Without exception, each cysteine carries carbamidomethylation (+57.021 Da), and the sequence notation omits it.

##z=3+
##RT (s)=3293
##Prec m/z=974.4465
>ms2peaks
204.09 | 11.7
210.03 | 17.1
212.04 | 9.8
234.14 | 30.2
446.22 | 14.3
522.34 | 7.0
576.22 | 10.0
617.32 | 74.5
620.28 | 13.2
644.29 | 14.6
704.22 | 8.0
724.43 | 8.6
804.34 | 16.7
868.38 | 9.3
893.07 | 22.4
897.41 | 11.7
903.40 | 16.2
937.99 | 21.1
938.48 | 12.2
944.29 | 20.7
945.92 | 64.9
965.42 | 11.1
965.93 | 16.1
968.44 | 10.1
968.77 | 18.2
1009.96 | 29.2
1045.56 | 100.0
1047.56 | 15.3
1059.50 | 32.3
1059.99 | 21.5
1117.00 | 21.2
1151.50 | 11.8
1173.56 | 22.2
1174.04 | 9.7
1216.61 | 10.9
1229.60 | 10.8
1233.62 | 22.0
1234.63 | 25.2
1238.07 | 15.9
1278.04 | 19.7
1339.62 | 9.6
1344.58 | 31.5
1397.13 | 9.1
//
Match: SGSSQELDVKPSASPQERSESDSSPDSK, 90%
Mass error: +0.2 ppm
Explained intensity: 40%
Backbone bonds with an ion: 10 of 27
Taxon: Homo sapiens
Precursor neutral mass: 2920.318 Da
Peak labels: 945.92 y18^2; 1059.50 y20^2; 1344.58 b26^2; 234.14 y2; 1009.96 y19^2; 1173.56 y22^2; 1117.00 y21^2; 968.77 p-NH3^3; 804.34 b8; 903.40 b9; 1238.07 y23^2; 446.22 y4; 620.28 y6; 897.41 y17^2; 968.44 p-H2O^3; 576.22 b6

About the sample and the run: The study covers Homo sapiens and Mus musculus. Protease for the digest: trypsin. The instrument was Q Exactive.